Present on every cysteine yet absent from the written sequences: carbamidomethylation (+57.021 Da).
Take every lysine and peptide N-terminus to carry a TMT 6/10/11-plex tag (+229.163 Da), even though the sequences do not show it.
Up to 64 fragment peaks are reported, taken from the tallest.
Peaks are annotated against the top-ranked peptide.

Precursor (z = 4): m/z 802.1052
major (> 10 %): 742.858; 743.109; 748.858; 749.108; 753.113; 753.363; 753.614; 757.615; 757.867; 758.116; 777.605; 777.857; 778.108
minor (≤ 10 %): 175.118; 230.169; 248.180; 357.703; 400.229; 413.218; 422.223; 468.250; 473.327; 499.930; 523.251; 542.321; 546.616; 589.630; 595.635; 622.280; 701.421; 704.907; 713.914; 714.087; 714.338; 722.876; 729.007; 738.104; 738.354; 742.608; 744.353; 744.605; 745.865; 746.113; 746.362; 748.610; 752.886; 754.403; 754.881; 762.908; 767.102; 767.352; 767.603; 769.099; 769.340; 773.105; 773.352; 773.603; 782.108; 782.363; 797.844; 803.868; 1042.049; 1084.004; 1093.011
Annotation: y1 175.118, y3 400.229, y6^2 357.703, y7^2 422.223, y9^2 523.251, b6^2 468.250, b11^3 499.930, y7-H2O^2 413.218, parent-H3PO4^4 777.605, parent-NH3^4 797.844, intact tag 230.169, parent-H3PO4^4 13C 777.857, parent-H3PO4^4 13C2 778.108
Potential peptides: {"MASPYRPPPRDAS[Phospho]ES[Phospho]ESDESARPQR": 0.20, "MAS[Phospho]PYRPPPRDASES[Phospho]ESDESARPQR": 0.20, "MAS[Phospho]PYRPPPRDAS[Phospho]ESESDESARPQR": 0.05, "MASPYRPPPRDAS[Phospho]ESES[Phospho]DESARPQR": 0.05}

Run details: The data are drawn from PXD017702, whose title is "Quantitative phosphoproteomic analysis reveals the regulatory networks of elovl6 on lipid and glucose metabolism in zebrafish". Organism: Danio rerio. Recorded for this sample: material: liver; extract: IMAC phosphopeptide enrichment; tmt mix: wild type and elovl6 knockout livers. Cleavage enzyme: trypsin. Tandem mass spectra were obtained on Q Exactive Plus by means of HCD fragmentation.